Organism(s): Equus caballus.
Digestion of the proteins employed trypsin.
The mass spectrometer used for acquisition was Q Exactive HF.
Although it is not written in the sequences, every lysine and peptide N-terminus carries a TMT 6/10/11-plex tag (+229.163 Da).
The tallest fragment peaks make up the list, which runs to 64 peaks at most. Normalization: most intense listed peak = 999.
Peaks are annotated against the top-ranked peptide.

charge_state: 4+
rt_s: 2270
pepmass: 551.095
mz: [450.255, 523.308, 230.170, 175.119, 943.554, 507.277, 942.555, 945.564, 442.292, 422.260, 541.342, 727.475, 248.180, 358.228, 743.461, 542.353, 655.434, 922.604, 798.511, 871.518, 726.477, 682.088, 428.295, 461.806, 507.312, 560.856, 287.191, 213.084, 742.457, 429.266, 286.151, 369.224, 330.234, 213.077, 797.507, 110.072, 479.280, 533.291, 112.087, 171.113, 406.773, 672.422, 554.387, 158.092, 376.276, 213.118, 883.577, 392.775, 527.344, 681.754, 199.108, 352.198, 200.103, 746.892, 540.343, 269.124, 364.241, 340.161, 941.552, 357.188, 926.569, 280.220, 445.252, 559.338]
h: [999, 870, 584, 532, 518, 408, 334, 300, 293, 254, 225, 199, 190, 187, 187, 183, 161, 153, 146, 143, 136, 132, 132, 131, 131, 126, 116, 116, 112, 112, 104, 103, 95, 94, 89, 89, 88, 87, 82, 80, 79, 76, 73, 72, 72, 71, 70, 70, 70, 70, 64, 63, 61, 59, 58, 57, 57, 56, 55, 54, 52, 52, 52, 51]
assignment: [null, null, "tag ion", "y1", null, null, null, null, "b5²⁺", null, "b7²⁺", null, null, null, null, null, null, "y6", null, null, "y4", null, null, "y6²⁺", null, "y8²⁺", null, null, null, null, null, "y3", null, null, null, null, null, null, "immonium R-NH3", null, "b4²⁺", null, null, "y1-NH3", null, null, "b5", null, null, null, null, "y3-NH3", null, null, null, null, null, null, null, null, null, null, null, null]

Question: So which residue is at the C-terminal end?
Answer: Arginine, R.

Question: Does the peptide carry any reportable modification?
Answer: Negative.

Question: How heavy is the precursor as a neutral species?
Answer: Take the m/z, subtract 1.00728, multiply what remains by 4, and you get 2200.351 Da.

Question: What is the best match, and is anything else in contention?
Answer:
#1 KGPAAPTPTPVKPPR - 99%
Probable co-eluting peptide: QAILAAQR [z=2] - 429.266 (b2); 445.252 (y4); 542.353 (b3); 655.434 (b4); 742.457 (y7); 797.507 (b6)